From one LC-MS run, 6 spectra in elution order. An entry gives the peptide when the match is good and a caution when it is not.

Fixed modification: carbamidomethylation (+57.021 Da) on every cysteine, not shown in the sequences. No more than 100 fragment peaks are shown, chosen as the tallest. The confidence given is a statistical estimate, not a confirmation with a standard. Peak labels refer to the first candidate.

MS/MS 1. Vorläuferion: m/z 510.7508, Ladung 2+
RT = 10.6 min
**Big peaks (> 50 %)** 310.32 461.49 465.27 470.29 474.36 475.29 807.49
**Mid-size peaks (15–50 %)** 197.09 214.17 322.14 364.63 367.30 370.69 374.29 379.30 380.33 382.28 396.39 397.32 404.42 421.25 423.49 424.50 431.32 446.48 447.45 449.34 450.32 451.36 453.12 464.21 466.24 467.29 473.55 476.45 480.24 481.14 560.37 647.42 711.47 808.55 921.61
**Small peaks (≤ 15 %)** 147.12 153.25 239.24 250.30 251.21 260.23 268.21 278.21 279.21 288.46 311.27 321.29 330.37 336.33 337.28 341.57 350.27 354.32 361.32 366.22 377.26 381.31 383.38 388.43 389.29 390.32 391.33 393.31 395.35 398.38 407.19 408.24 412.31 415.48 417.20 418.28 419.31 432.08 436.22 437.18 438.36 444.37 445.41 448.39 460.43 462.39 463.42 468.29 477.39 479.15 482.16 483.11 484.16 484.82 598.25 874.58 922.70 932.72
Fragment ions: 147.12 is y1 | 214.17 is b2 | 310.32 is y2 | 374.29 is b3 | 423.49 is y3 | 461.49 is y7(2+) or b4 | 560.37 is y4 | 598.25 is b5 | 647.42 is y5 | 711.47 is b6 | 807.49 is y6 | 808.55 is y6 isotope | 874.58 is b7 | 921.61 is y7 | 922.70 is y7 isotope
Peptide: VNCSHLYK
Probability correct: 99%
Mods: only the fixed ones | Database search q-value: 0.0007 | Measured neutral mass: 1019.487 Da | Order taken from the database: none

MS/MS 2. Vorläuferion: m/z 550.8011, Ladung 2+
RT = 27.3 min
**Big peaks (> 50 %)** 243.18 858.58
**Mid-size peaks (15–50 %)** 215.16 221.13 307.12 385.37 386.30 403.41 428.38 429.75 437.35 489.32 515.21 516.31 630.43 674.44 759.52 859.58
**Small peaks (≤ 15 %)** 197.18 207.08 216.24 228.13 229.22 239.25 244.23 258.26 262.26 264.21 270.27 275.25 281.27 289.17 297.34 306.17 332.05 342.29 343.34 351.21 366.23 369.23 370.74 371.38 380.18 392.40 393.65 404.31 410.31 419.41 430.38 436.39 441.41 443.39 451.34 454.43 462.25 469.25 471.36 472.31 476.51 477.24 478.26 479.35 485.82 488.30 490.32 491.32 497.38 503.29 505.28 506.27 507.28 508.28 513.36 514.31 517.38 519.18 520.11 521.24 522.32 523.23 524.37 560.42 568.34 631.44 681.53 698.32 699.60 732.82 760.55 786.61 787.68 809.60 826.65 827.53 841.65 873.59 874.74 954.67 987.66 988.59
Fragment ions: 215.16 is a2 | 243.18 is b2 | 258.26 is y2-NH3 | 275.25 is y2 | 342.29 is b3 | 385.37 is y3-H2O | 386.30 is y3-NH3 | 403.41 is y3 | 404.31 is y3 isotope | 443.39 is a4 | 471.36 is b4 | 472.31 is b4 isotope | 516.31 is y4 | 517.38 is y4 isotope | 568.34 is b5-NH3 | 630.43 is y5 | 631.44 is y5 isotope | 681.53 is b6-NH3 | 698.32 is b6 | 759.52 is y6 | 760.55 is y6 isotope | 826.65 is b7 | 858.58 is y7 | 859.58 is y7 isotope | 954.67 is b8 | 987.66 is y8
Peptide: LEVENLQQK
Probability correct: 99%
Mods: none | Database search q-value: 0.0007 | Measured neutral mass: 1099.588 Da | Order taken from the database: none

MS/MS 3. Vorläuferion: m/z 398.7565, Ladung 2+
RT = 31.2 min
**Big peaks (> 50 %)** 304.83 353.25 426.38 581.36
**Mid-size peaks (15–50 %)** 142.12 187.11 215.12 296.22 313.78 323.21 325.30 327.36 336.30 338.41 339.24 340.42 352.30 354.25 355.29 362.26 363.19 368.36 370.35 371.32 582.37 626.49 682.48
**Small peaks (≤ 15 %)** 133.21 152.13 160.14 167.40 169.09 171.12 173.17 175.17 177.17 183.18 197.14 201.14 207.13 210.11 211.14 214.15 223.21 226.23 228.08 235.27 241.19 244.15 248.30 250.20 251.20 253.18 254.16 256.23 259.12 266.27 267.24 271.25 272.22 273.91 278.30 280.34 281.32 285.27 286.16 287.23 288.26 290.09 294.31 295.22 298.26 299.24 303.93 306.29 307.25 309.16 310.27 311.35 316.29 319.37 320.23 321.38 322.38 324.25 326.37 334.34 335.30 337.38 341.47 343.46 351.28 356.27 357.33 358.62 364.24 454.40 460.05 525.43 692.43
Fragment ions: 175.17 is y1 | 214.15 is a2 | 254.16 is y2-H2O | 272.22 is y2 | 285.27 is a3 | 295.22 is b3-H2O | 296.22 is b3-NH3 | 353.25 is y3-H2O | 371.32 is y3 | 426.38 is b4 | 525.43 is b5
Peptide: IQAIVPR
Probability correct: 55%
Measured neutral mass: 795.498 Da

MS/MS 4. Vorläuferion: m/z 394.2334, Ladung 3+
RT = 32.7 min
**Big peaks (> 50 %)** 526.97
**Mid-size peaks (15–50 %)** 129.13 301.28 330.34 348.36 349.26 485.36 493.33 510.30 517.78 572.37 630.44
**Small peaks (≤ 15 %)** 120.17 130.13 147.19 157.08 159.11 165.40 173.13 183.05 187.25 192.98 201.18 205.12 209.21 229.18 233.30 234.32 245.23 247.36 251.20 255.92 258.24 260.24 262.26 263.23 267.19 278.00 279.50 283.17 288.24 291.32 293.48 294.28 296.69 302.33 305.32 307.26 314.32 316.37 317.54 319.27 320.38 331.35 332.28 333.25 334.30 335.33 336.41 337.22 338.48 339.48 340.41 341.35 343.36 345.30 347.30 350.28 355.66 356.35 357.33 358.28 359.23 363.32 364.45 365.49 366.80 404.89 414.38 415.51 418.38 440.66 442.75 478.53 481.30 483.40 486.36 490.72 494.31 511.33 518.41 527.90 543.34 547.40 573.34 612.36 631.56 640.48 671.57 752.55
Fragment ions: 120.17 is Imm-F | 129.13 is y1-H2O | 147.19 is y1 | 301.28 is y3 | 336.41 is y7(2+) | 404.89 is y8(2+) | 414.38 is y4 | 485.36 is y5 | 486.36 is y5 isotope | 493.33 is b4-NH3 | 494.31 is b4-NH3 isotope | 510.30 is b4 | 511.33 is b4 isotope | 517.78 is b10(2+) or y10-H2O(2+) | 526.97 is y10(2+) | 572.37 is y6 | 573.34 is y6 isotope
Peptide: KPFHVSALPGK
Probability correct: 99%
Mods: none | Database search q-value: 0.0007 | Measured neutral mass: 1179.678 Da | Order taken from the database: P2-F3, P9-G10

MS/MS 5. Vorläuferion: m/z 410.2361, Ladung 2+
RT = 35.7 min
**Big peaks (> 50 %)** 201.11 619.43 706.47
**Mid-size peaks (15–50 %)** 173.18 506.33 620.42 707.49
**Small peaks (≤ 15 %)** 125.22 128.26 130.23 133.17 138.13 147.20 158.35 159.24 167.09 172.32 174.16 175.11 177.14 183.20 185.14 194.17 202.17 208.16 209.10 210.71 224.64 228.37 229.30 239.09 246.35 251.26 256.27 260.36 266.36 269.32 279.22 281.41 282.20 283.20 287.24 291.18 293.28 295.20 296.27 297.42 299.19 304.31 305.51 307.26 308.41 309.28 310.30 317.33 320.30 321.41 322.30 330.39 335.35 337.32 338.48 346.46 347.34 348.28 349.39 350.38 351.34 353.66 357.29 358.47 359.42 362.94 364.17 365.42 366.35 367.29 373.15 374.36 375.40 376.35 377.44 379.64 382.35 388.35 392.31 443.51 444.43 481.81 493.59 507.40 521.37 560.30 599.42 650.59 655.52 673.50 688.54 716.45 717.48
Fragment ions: 147.20 is y1 | 173.18 is a2 | 201.11 is b2 | 246.35 is y2 | 296.27 is b3-H2O | 310.30 is y5(2+) | 506.33 is y4 | 507.40 is y4 isotope | 619.43 is y5 | 620.42 is y5 isotope | 673.50 is b6 | 706.47 is y6 | 707.49 is y6 isotope
Peptide: ISIEMVK
Probability correct: 99%
Mods: none | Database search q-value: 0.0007 | Measured neutral mass: 818.458 Da | Order taken from the database: E4-M5

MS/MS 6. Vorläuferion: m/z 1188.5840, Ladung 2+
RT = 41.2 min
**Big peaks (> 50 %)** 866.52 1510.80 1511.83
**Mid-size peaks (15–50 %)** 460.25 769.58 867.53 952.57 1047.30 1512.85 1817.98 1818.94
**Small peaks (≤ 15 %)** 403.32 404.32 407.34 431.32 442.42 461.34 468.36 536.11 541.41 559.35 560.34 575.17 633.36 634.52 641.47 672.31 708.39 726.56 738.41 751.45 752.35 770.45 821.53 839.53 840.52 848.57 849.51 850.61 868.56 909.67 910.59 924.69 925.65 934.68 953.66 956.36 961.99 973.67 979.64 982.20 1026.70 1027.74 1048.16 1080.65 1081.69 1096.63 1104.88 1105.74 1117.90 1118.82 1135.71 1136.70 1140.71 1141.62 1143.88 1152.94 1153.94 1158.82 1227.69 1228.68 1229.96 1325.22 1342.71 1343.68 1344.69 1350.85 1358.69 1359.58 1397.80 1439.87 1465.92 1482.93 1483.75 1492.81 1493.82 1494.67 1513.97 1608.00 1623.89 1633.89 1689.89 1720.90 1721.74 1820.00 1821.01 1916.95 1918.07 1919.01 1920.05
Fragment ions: 403.32 is a4 | 431.32 is b4 | 460.25 is y4 | 461.34 is y4 isotope | 541.41 is b5-H2O | 559.35 is b5 | 560.34 is b5 isotope | 672.31 is y6 | 751.45 is y7-H2O | 848.57 is y8-H2O | 866.52 is y8 | 867.53 is y8 isotope | 909.67 is y17(2+) | 979.64 is y9 | 1047.30 is y19(2+) | 1104.88 is y20(2+) | 1350.85 is y12 | 1397.80 is b13 | 1492.81 is b14-H2O | 1510.80 is b14 | 1511.83 is b14 isotope | 1623.89 is y15 | 1720.90 is y16 | 1721.74 is y16 isotope | 1817.98 is y17 | 1818.94 is y17 isotope | 1916.95 is b18 | 1918.07 is b18 isotope
Peptide: APDFKPPSADEELIPPPDPESK
Probability correct: 99%
Mods: none | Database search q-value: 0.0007 | Measured neutral mass: 2375.153 Da | Order taken from the database: A1-P2, S8-D10, E11-L13, P17-D18, P19-K22

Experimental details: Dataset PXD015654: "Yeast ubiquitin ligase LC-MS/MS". The sample originates from Saccharomyces cerevisiae. Digestion enzyme: trypsin. Spectra were acquired by CID fragmentation; the instrument was LTQ Orbitrap Velos. MS2 resolution: low (0.5 m/z tolerance).